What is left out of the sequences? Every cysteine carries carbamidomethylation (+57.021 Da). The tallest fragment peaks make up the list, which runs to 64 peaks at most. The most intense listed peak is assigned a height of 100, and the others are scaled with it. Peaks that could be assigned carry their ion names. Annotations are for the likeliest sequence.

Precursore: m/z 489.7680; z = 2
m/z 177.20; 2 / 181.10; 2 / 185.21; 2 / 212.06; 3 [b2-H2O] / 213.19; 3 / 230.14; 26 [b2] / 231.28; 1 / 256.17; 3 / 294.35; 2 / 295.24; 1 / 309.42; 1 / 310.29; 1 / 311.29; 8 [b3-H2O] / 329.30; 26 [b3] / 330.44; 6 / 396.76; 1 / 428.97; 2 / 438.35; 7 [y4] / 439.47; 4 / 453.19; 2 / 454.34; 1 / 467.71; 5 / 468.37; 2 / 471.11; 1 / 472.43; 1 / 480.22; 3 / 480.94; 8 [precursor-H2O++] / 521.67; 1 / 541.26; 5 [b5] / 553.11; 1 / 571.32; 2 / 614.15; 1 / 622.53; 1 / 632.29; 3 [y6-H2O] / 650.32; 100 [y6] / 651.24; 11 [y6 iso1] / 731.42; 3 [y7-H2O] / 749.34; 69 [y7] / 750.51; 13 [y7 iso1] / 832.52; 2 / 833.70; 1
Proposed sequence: TKVPDGAYK
Certainty: 0.99
Precursor mass error: +3.3 ppm
Bond coverage: 3 of 8
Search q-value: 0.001
Protein match: Peptidase S8/S53 domain-containing protein (M408DRAFT_65702, A0A0C2XPC3)
Protein positions: 836-844
Organism: Serendipita vermifera
Precursor neutral mass: 977.521 Da
Stretches of unproven order: T1-K2, P4-D5, G6-K9

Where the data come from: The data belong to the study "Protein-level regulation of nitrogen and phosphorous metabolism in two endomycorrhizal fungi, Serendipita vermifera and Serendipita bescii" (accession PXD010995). Sample species: Serendipita vermifera MAFF 305830. Sample conditions: method: 2D LC-MS/MS, LTQ Orbitrap. Protease used: trypsin. Fragment tolerance: 0.5 m/z.